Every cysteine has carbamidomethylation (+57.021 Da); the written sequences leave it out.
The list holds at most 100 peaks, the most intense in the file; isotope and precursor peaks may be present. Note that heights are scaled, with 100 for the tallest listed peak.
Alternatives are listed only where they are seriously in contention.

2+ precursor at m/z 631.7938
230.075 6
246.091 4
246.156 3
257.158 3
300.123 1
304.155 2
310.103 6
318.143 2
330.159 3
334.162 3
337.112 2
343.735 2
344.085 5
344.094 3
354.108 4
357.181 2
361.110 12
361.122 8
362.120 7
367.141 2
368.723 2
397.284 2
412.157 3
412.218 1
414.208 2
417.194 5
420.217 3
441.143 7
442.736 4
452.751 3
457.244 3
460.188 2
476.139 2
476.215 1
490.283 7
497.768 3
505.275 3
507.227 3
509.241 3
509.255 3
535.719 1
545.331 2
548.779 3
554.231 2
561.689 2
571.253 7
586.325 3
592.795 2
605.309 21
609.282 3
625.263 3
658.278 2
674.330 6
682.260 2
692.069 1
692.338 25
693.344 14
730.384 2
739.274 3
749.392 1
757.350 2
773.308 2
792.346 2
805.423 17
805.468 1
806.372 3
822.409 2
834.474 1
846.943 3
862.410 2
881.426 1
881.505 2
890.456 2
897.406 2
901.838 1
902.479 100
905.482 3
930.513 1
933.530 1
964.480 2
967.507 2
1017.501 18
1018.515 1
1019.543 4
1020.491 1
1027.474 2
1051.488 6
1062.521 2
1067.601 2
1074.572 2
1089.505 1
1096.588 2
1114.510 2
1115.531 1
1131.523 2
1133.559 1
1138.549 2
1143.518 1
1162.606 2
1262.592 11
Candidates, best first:
- MNDPLSDMIAR: 0.99
PTMs: none
Elemental formula: C51H87N15O18S2
Calculated mass: 1261.5795 Da
Precursor error: -5.1 ppm
Backbone bonds with an ion: 7 of 10
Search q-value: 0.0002
Source protein: Small ribosomal subunit protein uS8 (rpsH, B8H4E8)
Species: Caulobacter vibrioides
Observed mass: 1261.573 Da
Termini: one end was not made by the enzyme
Order not shown by the fragments: M1-N2, M8-I9, A10-R11
Interpreted peaks:
230.075  int(ND)
246.091  b2
246.156  y2
344.094  b3-NH3
361.122  b3
441.143  b4-NH3
442.736  y8-H2O++
490.283  y4
509.255  y9++
554.231  b5-NH3
571.253  b5
605.309  y5
658.278  b6
674.330  y6-H2O
692.338  y6
693.344  y6 13C
773.308  b7
805.423  y7
902.479  y8
1017.501  y9
1114.510  y10-NH3
1262.592  parent

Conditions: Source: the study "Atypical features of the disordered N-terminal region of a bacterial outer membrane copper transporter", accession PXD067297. Organism of origin: Caulobacter vibrioides NA1000. Sample conditions: strain: NA1000; medium: PYE. Digestion of the proteins employed trypsin. Instrument = timsTOF Pro.